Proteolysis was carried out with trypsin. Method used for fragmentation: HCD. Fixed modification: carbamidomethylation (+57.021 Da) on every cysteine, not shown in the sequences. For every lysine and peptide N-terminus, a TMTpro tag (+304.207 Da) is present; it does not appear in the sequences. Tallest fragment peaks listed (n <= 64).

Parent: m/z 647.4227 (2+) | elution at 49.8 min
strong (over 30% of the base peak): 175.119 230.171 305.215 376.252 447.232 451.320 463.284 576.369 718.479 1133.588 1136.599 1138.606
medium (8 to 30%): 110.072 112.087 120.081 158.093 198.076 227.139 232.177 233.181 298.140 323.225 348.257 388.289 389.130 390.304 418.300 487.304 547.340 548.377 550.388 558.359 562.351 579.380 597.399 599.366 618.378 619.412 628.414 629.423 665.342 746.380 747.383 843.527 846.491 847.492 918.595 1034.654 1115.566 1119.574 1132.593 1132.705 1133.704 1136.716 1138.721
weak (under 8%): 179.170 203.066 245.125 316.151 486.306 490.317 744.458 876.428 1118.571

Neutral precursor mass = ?
The value is 1292.831 Da, the product of (m/z − 1.00728) and 2.

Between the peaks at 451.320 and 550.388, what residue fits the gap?
It works out to 99.068, which fits valine (V) (residue mass 99.068).

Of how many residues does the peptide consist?
It has 7 residues.

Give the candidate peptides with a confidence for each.
1. ASLAPVK | 0.90

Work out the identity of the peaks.
305.215 cleaved tag | 348.257 a1 | 376.252 b1 | 451.320 y1 | 463.284 b2 | 548.377 a3 | 550.388 y2 | 558.359 b3-H2O | 576.369 b3 | 718.479 y4 | 744.458 b5 | 843.527 b6 | 918.595 y6

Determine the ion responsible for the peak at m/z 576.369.
At m/z 576.369 the ion is b3, which denotes the first 3 residues (ASL), charge 1+.

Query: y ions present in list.
y1, y2, y4 and y6.

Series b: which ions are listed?
b1, b2, b3, b5 and b6.

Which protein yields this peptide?
LisH domain-containing protein ARMC9 (ARMC9, Q7Z3E5, Homo sapiens), residues 300 to 306.